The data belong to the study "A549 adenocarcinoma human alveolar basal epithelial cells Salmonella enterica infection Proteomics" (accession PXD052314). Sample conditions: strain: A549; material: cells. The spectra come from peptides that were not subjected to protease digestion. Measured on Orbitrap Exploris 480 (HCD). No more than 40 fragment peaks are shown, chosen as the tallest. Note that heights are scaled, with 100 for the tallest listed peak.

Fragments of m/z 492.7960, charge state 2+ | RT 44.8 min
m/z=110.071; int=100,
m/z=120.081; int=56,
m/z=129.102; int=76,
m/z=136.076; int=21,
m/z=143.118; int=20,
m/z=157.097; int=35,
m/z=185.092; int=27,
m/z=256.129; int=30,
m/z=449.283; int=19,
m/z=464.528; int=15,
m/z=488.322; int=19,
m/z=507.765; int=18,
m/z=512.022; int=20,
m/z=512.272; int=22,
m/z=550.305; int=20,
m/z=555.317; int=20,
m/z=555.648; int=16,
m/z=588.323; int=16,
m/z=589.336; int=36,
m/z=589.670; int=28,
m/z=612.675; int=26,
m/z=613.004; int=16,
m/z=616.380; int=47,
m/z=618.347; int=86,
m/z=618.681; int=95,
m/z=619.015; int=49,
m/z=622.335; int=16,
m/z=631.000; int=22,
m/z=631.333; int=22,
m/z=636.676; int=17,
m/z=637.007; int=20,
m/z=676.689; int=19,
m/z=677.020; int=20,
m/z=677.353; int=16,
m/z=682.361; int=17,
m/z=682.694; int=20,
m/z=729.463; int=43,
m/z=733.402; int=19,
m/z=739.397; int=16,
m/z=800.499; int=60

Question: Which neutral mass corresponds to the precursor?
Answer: Multiplying (m/z − 1.00728) by 2 gives a neutral mass of 983.577 Da.

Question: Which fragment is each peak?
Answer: 157.097 is a2, 185.092 is b2, 256.129 is b3, 449.283 is y8++, 488.322 is y4, 616.380 is y5, 729.463 is y6, 800.499 is y7

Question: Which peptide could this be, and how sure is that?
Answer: SPALQIRTV (99%)

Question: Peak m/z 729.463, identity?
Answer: The identity of the m/z 729.463 peak is y6: the last 6 residues (LQIRTV), charge 1+.